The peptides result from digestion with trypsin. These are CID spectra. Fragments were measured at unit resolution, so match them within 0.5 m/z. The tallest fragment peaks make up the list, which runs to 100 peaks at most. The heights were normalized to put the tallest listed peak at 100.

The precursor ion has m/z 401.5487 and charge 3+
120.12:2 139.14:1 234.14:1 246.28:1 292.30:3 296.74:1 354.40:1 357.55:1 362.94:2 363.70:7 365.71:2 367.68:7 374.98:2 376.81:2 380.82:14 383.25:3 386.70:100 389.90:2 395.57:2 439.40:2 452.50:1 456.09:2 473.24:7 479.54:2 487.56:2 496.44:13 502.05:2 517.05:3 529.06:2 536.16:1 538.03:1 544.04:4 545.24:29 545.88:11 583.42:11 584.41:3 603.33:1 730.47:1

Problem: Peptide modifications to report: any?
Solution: Yes. Present: carbamidomethylation on the N-terminus.

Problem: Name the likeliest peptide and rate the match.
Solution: {"[+57.0215]-GPNFFSLHVK": 0.85, "none of these": 0.15}

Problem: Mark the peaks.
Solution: 383.25 = y3+; 583.42 = y5+; 292.30 = y5++; 365.71 = y6++; 439.40 = y7++; 545.24 = y9++; 363.70 = y9+++; 473.24 = b4+; 496.44 = y4+ or y8++; 120.12 = immonium F; 584.41 = y5+ M+1